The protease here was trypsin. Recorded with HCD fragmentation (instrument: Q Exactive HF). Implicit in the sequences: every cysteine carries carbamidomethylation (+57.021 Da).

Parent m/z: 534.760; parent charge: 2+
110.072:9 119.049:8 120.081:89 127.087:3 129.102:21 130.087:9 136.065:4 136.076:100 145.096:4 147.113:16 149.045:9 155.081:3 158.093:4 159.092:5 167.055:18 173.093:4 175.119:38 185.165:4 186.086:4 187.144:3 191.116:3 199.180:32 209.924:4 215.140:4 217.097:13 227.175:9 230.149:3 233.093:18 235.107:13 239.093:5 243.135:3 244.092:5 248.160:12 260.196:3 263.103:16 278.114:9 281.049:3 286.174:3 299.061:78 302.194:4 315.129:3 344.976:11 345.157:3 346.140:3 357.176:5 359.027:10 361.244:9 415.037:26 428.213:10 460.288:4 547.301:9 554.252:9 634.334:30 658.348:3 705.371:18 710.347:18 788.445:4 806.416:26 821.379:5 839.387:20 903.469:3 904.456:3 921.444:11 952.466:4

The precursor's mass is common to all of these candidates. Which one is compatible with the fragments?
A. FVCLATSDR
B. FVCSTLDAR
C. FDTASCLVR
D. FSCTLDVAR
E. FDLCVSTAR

C. How many b and y ions match? 2 for A, 2 for B, 7 for C, 3 for D and 4 for E.

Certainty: near certain, 99%
What each peak is: 120.08 = imm(F), 158.09 = y1-17, 175.12 = y1, 235.11 = a2, 263.10 = b2, 346.14 = b3-18, 547.30 = y4, 634.33 = y5, 705.37 = y6, 806.42 = y7, 921.44 = y8